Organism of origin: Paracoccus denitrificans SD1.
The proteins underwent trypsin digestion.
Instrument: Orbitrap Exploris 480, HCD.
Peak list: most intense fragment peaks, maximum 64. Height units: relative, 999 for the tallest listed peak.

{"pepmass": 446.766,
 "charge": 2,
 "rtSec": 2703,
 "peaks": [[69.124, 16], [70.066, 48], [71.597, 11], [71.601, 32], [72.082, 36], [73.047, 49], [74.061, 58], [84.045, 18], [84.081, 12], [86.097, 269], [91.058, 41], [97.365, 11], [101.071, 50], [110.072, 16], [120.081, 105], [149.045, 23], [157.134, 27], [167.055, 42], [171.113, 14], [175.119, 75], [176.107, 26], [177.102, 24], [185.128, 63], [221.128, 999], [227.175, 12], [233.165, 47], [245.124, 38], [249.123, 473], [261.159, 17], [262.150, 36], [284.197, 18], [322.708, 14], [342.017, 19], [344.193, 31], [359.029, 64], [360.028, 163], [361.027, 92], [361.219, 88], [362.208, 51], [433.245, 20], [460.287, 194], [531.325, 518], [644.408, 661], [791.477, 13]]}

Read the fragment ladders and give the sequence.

Neutral mass 891.517 Da (precursor m/z 446.766, 2+).

The y-ion series, read from the C-terminus, with a start of 19.018 (water plus a proton):
y1 175.119: +156.101 = R
y2 262.150: +87.031 = S
y3 361.219: +99.069 = V
y4 460.287: +99.068 = V
y5 531.325: +71.038 = A
y6 644.408: +113.083 = L/I
y7 791.477: +147.069 = F
Whole peptide (MH+) minus the last y ion: 101.05 = T

Beginning at a proton (1.007), read the b ions from the N-terminus:
b2 249.123: +248.116 = possibly F + T (order not shown)
b3 362.208: +113.085 = L/I
b4 433.245: +71.037 = A

Match: TFIAVVSR, calculated mass 891.518 Da. Note that the steps do not separate L from I.

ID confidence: 99%
Peak labels:
mz,ion
221.128,a2
644.408,y6
531.325,y5
249.123,b2
86.097,immonium L/I
460.287,y4
120.081,immonium F
361.219,y3
175.119,y1
185.128,int(IA)
74.061,a1
362.208,b3
233.165,int(FI-CO)
245.124,y2-NH3
72.082,immonium V
262.150,y2
344.193,b3-H2O
157.134,int(IA-CO)
433.245,b4
284.197,int(IAV)
261.159,int(FI)
171.113,int(AV)
322.708,y6^2
791.477,y7